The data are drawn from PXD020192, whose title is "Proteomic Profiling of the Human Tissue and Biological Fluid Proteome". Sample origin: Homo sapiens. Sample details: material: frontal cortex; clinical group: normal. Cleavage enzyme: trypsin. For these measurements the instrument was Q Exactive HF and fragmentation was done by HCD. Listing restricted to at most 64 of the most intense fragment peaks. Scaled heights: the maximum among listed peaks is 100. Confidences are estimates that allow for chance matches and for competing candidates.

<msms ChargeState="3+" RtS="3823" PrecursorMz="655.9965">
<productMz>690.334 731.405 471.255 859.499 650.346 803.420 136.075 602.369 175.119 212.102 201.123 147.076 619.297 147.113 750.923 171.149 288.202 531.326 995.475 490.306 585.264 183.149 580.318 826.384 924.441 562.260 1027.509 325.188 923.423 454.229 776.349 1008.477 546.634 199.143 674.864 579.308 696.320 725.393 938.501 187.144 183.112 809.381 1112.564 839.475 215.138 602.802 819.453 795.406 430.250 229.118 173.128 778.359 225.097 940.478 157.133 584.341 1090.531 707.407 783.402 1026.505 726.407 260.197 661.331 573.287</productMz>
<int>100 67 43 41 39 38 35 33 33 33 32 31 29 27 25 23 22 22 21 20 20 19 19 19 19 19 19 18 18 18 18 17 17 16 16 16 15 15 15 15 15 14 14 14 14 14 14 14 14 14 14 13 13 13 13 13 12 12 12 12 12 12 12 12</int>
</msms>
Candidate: SSH(+57.02)TWVALSHIAGLC(+57.02)NR
Conf.: long shot
Other candidates: (+57.02)-SSHTWVALSHIAGLC(+57.02)NR (long shot)
Localization is not certain.
Labelled peaks for the first candidate: a2 at 147.076, y1 at 175.119, y3²⁺ at 225.097, y5 at 619.297, y6 at 690.334, y7 at 803.420, b7 at 826.384, y8 at 940.478, b9 at 1026.505, y9 at 1027.509